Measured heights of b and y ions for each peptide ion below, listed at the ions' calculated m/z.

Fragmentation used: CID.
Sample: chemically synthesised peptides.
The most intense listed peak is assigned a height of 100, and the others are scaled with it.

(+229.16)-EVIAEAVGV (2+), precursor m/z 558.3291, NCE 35
[274.18,20] <y3+>
[345.21,30] <y4+>
[458.28,10] <b2+>
[474.26,10] <y5+>
[642.40,10] <b4+>
[771.45,40] <b5+>
[842.48,100] <b6+>
[941.55,30] <b7+>
[998.57,10] <b8+>

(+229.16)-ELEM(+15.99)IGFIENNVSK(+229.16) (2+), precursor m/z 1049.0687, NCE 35
[359.21,13] <b1+>
[376.28,12] <y1+>
[463.31,27] <y2+>
[472.30,15] <b2+>
[562.38,9] <y3+>
[601.34,42] <b3+>
[676.42,13] <y4+>
[748.37,26] <b4+>
[790.46,35] <y5+>
[861.46,32] <b5+>
[869.97,1] <y13++>
[918.48,14] <b6+>
[919.50,48] <y6+>
[1032.59,38] <y7+>
[1065.55,19] <b7+>
[1178.63,30] <b8+>
[1179.66,30] <y8+>
[1236.68,100] <y9+>
[1307.68,18] <b9+>
[1349.76,27] <y10+>
[1421.72,6] <b10+>
[1496.80,19] <y11+>
[1535.76,6] <b11+>
[1625.84,7] <y12+>
[1634.83,14] <b12+>
[1721.86,6] <b13+>
[1738.92,7] <y13+>

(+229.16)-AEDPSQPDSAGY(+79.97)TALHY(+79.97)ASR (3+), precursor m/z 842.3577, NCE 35
[301.21,5] <b1+>
[333.19,4] <y3+>
[357.14,6] <y5++>
[413.68,2] <y6++>
[430.25,13] <b2+>
[449.20,3] <y7++>
[499.73,6] <y8++>
[545.28,100] <b3+>
[576.22,17] <y4+>
[621.24,15] <y9++>
[642.33,4] <b4+>
[649.75,16] <y10++>
[685.27,17] <y11++>
[713.28,29] <y5+>
[728.79,33] <y12++>
[729.36,34] <b5+>
[786.30,29] <y13++>
[826.36,33] <y6+>
[834.83,9] <y14++>
[857.42,51] <b6+>
[897.40,13] <y7+>
[898.86,8] <y15++>
[942.37,22] <y16++>
[954.47,3] <b7+>
[975.43,7] <b16++>
[990.90,54] <y17++>
[998.45,16] <y8+>
[1048.41,7] <y18++>
[1069.50,19] <b8+>
[1096.94,7] <b17++>
[1112.93,2] <y19++>
[1132.46,9] <b18++>
[1156.53,9] <b9+>
[1175.98,9] <b19++>
[1227.57,10] <b10+>
[1241.48,3] <y9+>
[1284.59,3] <b11+>
[1298.50,12] <y10+>
[1369.53,5] <y11+>
[1456.57,4] <y12+>
[1527.62,19] <b12+>
[1571.59,2] <y13+>
[1668.65,3] <y14+>

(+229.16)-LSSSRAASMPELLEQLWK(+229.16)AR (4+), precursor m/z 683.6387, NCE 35
[301.53,4] <y5+++>
[343.25,16] <b1+>
[380.73,24] <b5++>
[395.25,8] <y4++>
[430.29,8] <b2+>
[451.77,16] <b7++>
[495.28,12] <b8++>
[505.63,8] <y10+++>
[515.82,88] <y6++>
[517.32,16] <b3+>
[560.80,24] <b9++>
[580.34,28] <y7++>
[581.67,8] <y12+++>
[603.41,20] <y3+>
[604.35,16] <b4+>
[609.33,12] <b10++>
[634.36,12] <y14+++>
[636.88,16] <y8++>
[658.03,24] <y15+++>
[673.85,52] <b11++>
[693.43,32] <y9++>
[739.08,4] <y17+++>
[757.95,12] <y10++>
[760.45,8] <b5+>
[768.09,12] <y18+++>
[786.93,40] <b13++>
[789.49,32] <y4+>
[806.47,92] <y11++>
[829.47,12] <b18+++>
[831.49,16] <b6+>
[851.46,60] <b14++>
[853.15,100] <b19+++>
[871.99,20] <y12++>
[902.53,16] <b7+>
[915.51,72] <y13++>
[951.03,24] <y14++>
[972.03,12] <b16++>
[986.55,40] <y15++>
[1030.64,12] <y6+>
[1120.60,8] <b9+>
[1159.68,12] <y7+>

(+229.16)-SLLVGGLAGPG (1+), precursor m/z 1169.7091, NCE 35
[430.29,8] <b2+>
[543.37,21] <b3+>
[642.44,32] <b4+>
[699.46,13] <b5+>
[740.43,1] <y9+>
[756.48,29] <b6+>
[869.57,64] <b7+>
[940.60,100] <b8+>
[997.62,87] <b9+>
[1094.68,7] <b10+>